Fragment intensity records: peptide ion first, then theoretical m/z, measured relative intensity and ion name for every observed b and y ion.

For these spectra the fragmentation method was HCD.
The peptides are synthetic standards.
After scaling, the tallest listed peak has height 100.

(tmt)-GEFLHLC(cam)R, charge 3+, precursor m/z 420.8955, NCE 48
175.12 34 y1
287.19 30 b1
293.15 6 y4++
335.15 17 y2
416.23 100 b2
448.23 24 y3
563.30 22 b3
585.29 9 y4
676.39 4 b4
698.38 2 y5

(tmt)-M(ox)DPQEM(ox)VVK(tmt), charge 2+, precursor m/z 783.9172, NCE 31
376.28 45 y1
377.21 15 b1
475.34 19 y2
492.23 100 b2
538.30 3 y7++
574.41 11 y3
595.82 2 y8++
717.34 4 b4
721.45 10 y4
846.39 10 b5
850.49 4 y5
978.55 2 y6
1075.60 72 y7
1092.49 4 b7
1190.63 8 y8
1191.56 8 b8

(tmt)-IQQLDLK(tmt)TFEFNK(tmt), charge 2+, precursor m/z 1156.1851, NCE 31
343.25 33 b1
376.28 40 y1
471.31 26 b2
490.32 25 y2
599.37 24 b3
637.39 42 y3
712.46 18 b4
742.95 74 y8++
766.43 17 y4
827.48 100 b5
838.00 13 b10++
913.50 17 y5
940.57 15 b6
985.06 15 y12++
1014.55 31 y6
1297.82 27 b7
1484.89 51 y8
1599.91 23 y9

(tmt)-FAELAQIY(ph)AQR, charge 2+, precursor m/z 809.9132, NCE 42
175.12 80 y1
303.18 15 y2
374.21 17 y3
377.24 67 b1
448.28 44 b2
577.32 100 b3
617.24 10 y4
690.40 63 b4
730.33 8 y5
761.44 56 b5
889.50 51 b6
929.42 14 y7
1002.58 10 b7
1042.51 12 y8
1171.55 3 y9
1242.59 9 y10
1245.61 2 b8
1444.71 5 b10

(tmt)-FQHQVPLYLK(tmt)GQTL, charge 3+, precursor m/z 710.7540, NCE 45
132.10 1 y1
233.15 2 y2
321.68 20 b3++
377.24 32 b1
385.71 38 b4++
435.25 4 b5++
505.30 100 b2
642.36 57 b3
770.41 18 b4
775.49 12 y5
869.48 4 b5
888.57 6 y6
1051.63 6 y7
1164.72 2 y8
1261.77 3 y9

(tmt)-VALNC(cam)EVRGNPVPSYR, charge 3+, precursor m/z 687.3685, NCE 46
175.12 100 y1
329.24 55 b1
338.18 14 y2
400.28 73 b2
425.21 8 y3
513.36 48 b3
522.27 61 y4
523.28 17 y9++
572.81 6 y10++
586.33 9 b8++
614.84 5 b9++
621.34 6 y5
627.40 43 b4
637.34 2 y11++
671.86 35 b10++
718.39 31 y6
720.38 8 b11++
787.43 12 b5
832.43 5 y7
866.43 2 y15++
889.45 23 y8
916.48 21 b6

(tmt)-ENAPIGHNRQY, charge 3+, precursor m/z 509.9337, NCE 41
182.08 2 y1
310.14 2 y2
359.17 2 y5++
359.21 13 b1
466.24 5 y3
473.26 75 b2
544.29 100 b3
580.28 18 y4
609.83 1 b9++
641.35 5 b4
717.34 9 y5
754.43 4 b5
774.36 38 y6
811.45 6 b6
887.45 12 y7
984.50 6 y8

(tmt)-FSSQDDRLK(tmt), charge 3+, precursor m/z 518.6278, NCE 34
323.23 24 y3++
376.28 12 y1
377.24 3 b1
380.75 100 y4++
438.26 1 y5++
464.27 2 b2
489.36 8 y2
533.26 5 b7++
551.30 2 b3
589.32 3 y8++
679.36 2 b4
794.39 21 b5
909.42 3 b6